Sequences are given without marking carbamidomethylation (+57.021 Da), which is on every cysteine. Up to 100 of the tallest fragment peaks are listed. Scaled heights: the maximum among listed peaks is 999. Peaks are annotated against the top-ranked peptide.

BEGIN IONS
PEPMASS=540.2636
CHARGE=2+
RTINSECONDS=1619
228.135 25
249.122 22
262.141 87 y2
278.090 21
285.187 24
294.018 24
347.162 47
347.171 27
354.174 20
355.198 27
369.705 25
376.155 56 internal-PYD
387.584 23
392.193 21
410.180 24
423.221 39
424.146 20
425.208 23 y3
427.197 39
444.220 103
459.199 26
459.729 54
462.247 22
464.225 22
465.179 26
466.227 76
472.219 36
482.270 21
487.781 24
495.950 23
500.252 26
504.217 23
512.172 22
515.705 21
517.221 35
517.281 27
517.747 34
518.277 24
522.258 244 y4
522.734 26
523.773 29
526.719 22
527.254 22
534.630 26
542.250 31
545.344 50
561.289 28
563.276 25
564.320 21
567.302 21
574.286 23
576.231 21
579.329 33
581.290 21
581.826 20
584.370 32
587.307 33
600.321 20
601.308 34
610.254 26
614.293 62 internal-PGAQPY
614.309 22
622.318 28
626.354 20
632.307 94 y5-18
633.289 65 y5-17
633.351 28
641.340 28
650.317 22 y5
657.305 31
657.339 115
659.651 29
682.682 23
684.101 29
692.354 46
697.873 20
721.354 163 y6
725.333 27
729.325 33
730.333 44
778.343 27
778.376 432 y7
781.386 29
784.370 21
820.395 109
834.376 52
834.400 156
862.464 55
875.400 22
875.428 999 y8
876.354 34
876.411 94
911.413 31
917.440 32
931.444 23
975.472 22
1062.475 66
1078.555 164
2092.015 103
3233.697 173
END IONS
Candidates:
1) GFPGAQPYDK | 99%
PTMs: none
Chemical formula: C50H70N12O15
Calculated monoisotopic mass: 1078.5084 Da
Mass error: +4.0 ppm
Protein: glutamate dehydrogenase [NAD(P)(+)] (EDS130_LOCUS8213, A0A813XEH8)
Position in protein: 340-349
Order taken from the database: G1-F2, D9-K10

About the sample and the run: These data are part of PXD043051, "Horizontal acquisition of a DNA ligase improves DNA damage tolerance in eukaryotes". Origin (species): Adineta vaga. Conditions of this sample: material: whole animal soluble protein extract. Enzyme: trypsin. Instrument = timsTOF Pro.